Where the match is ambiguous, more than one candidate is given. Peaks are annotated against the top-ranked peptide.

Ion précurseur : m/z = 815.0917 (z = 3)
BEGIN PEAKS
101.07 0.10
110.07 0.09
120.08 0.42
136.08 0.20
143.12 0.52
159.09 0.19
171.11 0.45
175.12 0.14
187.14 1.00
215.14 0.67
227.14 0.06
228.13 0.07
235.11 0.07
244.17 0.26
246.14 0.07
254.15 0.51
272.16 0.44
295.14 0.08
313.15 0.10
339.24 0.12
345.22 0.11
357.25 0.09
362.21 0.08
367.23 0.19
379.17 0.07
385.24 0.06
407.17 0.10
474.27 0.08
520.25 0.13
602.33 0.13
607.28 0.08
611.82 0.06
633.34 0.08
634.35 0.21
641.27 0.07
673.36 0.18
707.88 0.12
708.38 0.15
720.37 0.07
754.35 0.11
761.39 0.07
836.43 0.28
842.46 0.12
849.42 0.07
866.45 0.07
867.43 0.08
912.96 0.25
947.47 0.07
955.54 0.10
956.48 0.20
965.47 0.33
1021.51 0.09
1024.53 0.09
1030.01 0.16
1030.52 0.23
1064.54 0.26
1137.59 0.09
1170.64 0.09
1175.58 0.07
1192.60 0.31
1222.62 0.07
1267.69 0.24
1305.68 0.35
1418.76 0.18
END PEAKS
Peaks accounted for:
mz,ion
101.07,imm Q
110.07,imm H
120.08,imm F
136.08,imm Y
143.12,a2
171.11,b2
175.12,y1
187.14,int TI-CO
215.14,int TI
228.13,int QV
235.11,int FS
244.17,a3
254.15,b3-H2O
272.16,b3
345.22,y3
357.25,a4
362.21,int TIF
367.23,b4-H2O
385.24,b4
407.17,int PDGH
474.27,y4
520.25,int PDGHL
602.33,y5
633.34,int PDGHLL
673.36,y6
836.43,y7
912.96,y16++
956.48,y17++
965.47,y8
1030.01,y18++
1030.52,y18++ 13C
1064.54,y9
1175.58,y10-NH3
1192.60,y10
1305.68,y11
1418.76,y12
Peptide call: AVTIFSPDGHLLQVEYAQEAVR
Match confidence: 0.99
PTMs: none
Formula: C110H171N29O34
Intensity explained: 76%
Cleavages seen: 16 of 21
Taxon: Drosophila melanogaster

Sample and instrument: The sample was prepared from Drosophila melanogaster. Peptides were produced with trypsin as the protease. The instrument was Q Exactive, and the fragmentation method was HCD.